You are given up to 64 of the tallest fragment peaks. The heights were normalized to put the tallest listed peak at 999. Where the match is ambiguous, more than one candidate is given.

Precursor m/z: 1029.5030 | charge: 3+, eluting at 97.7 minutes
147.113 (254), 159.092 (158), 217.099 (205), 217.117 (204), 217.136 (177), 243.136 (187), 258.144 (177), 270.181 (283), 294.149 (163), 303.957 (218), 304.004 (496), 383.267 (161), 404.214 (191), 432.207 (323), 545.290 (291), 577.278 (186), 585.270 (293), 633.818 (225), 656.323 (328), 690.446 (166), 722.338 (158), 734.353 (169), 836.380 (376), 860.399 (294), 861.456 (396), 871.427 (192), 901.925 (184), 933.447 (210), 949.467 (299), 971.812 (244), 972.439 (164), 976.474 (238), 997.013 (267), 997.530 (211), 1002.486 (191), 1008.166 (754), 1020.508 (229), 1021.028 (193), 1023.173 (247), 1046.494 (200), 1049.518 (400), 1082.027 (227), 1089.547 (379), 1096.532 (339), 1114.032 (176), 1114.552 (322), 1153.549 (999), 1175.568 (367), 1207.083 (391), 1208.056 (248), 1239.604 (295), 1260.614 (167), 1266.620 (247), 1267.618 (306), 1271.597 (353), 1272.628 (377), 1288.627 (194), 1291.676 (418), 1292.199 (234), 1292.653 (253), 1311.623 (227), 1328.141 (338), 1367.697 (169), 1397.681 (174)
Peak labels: 147.113 y1; 294.149 y2; 585.270 y4; 722.338 y5; 836.380 y6; 949.467 y7; 1096.532 y8; 1153.549 y9; 577.278 y9++; 1266.620 y10; 633.818 y10++; 1367.697 y11; 1049.518 y18++; 1114.032 y19++; 1207.083 y20++; 1271.597 y21++; 1328.141 y22++; 432.207 b5; 545.290 b6; 860.399 b8; 1089.547 y9-CH4SO; 933.447 y16-NH3++; 997.013 y17-H2O++; 1239.604 y21-CH4SO++; 656.323 b7-H2O; 901.925 b17-H2O++; 404.214 a5; 1008.166 precursor-CH4SO+++; 243.136 internal LE; 258.144 internal SGL; 159.092 Imm-W; 1267.618 y10 isotope
Likeliest peptide: SSSGLLEWESKSDALETLGFLNHYQM[+15.9949]K
Confidence in the match: 0.99
PTMs: oxidation on M26; Monoisotopic mass: 3085.4703 Da; Precursor mass error: +5.5 ppm; Observed mass: 3085.487 Da

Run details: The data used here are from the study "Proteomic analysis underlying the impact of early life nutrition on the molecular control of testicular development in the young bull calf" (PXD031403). Biological source: Bos taurus. Conditions of this sample: material: testes parenchyma. The proteins had been digested by trypsin. The spectra come from Q Exactive, and fragmentation was by HCD.